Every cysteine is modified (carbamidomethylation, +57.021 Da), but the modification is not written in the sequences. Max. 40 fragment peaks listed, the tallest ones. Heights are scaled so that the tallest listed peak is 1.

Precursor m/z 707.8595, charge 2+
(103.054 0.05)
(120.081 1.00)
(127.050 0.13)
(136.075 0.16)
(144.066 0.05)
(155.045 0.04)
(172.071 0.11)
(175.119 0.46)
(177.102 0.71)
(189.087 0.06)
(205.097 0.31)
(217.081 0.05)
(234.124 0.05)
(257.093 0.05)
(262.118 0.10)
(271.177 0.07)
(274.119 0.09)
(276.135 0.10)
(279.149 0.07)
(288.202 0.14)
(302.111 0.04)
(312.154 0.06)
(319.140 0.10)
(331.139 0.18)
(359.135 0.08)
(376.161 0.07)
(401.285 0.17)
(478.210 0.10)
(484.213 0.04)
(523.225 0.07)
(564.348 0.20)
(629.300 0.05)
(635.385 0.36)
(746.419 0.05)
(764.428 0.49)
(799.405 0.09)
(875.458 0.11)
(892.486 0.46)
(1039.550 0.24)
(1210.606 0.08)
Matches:
1. GFGNFQEAYLIR (99%)
Mass error: +0.2 ppm
Share of listed intensity explained: 83%
Backbone bonds with an ion: 10 of 11
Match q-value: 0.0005
Observed mass: 1413.704 Da
Fragment assignments:
- 120.081: Imm-F
- 177.102: a2+
- 764.428: y6+
- 175.119: y1+
- 892.486: y7+
- 635.385: y5+
- 205.097: b2+
- 1039.550: y8+
- 564.348: y4+
- 401.285: y3+
- 136.075: Imm-Y
- 288.202: y2+
- 172.071: internal-GN
- 875.458: y7-NH3+
- 319.140: internal-FGN
- 262.118: b3+
- 276.135: internal-FQ
- 359.135: b4-NH3+
- 1210.606: y10+
- 376.161: b4+
- 271.177: y2-NH3+
- 523.225: b5+
- 746.419: y6-H2O+
- 234.124: a3+

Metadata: Protease used: trypsin. Recorded with HCD fragmentation (instrument: Q Exactive).